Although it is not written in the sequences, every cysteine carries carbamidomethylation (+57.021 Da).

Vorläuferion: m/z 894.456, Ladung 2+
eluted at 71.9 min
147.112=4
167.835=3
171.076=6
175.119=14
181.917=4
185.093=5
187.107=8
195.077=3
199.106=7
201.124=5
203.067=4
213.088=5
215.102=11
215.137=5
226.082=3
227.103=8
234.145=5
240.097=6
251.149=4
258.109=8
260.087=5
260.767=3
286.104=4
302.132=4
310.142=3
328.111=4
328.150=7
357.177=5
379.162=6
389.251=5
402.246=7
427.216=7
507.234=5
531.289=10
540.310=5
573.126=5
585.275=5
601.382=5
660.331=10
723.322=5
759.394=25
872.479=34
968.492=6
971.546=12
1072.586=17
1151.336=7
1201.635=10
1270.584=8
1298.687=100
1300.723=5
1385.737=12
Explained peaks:
- y1, 175.119
- a2, 187.107
- internal-PE-28, 199.106
- internal-TV, 201.124
- internal-DS, 203.067
- b2, 215.102
- internal-PE, 227.103
- internal-EQ-18, 240.097
- internal-EQ, 258.109
- b3, 302.132
- internal-PET, 328.150
- internal-EQV, 357.177
- y3, 402.246
- internal-PETV, 427.216
- y4, 531.289
- y5, 660.331
- y6, 759.394
- y7, 872.479
- y8, 971.546
- y9, 1072.586
- y10, 1201.635
- y11, 1298.687
- y12, 1385.737
Leading candidate: VDSTSPETVIVEEQVR - 99%
Mods: none
Elemental formula: C75H126N20O30
Calculated monoisotopic mass: 1786.8949 Da
Intensity explained: 71%
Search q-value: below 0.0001
Measured neutral mass: 1786.897 Da

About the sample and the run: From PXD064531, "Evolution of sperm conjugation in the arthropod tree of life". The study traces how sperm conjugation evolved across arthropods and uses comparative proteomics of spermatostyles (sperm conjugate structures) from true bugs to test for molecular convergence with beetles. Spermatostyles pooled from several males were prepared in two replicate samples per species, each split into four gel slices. The sample: organism: Cuerna striata; material: spermatostyles (pooled from several males); extract: SDS-PAGE gel slice, in-gel tryptic digest; fraction: gel slice 2. enzyme=trypsin. Note that the instrument was Orbitrap Fusion Lumos.